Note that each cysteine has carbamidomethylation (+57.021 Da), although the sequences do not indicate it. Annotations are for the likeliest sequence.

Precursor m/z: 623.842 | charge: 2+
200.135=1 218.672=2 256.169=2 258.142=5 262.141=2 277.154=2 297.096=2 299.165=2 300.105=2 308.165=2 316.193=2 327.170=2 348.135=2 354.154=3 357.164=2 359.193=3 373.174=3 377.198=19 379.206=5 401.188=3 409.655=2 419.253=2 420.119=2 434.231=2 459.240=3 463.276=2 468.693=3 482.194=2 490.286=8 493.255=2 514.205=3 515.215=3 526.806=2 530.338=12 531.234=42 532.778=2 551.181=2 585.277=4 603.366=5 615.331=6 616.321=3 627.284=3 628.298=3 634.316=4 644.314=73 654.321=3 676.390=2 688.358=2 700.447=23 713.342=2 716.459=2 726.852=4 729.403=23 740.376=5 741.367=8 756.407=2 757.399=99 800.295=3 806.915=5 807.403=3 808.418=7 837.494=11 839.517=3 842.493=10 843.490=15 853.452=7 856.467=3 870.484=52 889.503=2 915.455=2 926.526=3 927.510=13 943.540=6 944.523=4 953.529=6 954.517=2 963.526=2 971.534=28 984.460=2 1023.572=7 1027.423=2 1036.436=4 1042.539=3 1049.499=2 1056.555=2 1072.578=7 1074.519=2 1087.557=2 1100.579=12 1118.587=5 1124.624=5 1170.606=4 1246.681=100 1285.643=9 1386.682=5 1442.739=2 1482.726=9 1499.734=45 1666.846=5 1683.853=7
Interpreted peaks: [(258.14, "y2-H2O"), (359.19, "y3-H2O"), (377.20, "y3"), (379.21, "b6^2"), (490.29, "y4"), (514.21, "b4-NH3"), (531.23, "b4"), (603.37, "y5"), (615.33, "precursor-NH3^2"), (616.32, "a5"), (627.28, "b5-NH3"), (644.31, "b5"), (716.46, "y6"), (729.40, "a6"), (740.38, "b6-NH3"), (757.40, "b6"), (842.49, "a7"), (853.45, "b7-NH3"), (870.48, "b7"), (943.54, "a8"), (953.53, "b8-H2O"), (954.52, "b8-NH3"), (971.53, "b8"), (1072.58, "y9-H2O"), (1100.58, "b9"), (1246.68, "precursor")]
Sequence: RCVDLIITEK, probability 99%
Theoretical neutral mass: 1245.6751 Da
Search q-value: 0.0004
Neutral mass: 1245.669 Da

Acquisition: This sample is of Mus musculus origin. Sample details: material: sperm from caudal epididymis; time: 8 weeks old; multiplexed genotypes: Tmem232 knockout and wild type. The protein sample was treated with trypsin for digestion. Note that the instrument was timsTOF Pro. Fragments with a clear isotope pattern were recalculated as singly charged ions.